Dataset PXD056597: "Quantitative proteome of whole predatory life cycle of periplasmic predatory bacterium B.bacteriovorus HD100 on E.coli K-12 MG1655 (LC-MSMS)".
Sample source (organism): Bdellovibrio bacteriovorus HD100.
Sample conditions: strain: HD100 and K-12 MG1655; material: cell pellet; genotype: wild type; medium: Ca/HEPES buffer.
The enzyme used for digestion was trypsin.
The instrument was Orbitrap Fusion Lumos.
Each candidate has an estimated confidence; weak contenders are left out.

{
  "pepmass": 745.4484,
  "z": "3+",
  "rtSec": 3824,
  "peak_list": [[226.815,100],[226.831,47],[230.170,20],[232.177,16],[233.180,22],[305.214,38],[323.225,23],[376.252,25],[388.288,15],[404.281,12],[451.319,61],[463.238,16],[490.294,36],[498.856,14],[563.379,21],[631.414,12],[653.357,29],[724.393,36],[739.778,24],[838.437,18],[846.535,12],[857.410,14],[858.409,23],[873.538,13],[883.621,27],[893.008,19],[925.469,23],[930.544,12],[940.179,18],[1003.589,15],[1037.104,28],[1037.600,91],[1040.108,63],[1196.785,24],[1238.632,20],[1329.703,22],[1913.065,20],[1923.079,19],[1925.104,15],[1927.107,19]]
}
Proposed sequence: (tmtpro)-ANYANSIAEIK(tmtpro)K(tmtpro) (almost certain)
Mods: a TMTpro tag on the N-terminus, a TMTpro tag on K11 and a TMTpro tag on K12; Error: -0.8 ppm; Explained intensity: 37%; Source protein: Peptidase C1A papain C-terminal domain-containing protein (Bd3474, Q6MHR6); Taxon: Bdellovibrio bacteriovorus
Ion assignments: 451.319: y_1+; 883.621: y_2+; 498.856: y_3++; 563.379: y_4++; 1196.785: y_5+; 376.252: b_1+; 490.294: b_2+; 653.357: b_3+; 724.393: b_4+; 838.437: b_5+; 925.469: b_6+; 1238.632: b_9+; 739.778: p-NH3+++; 305.214: whole tag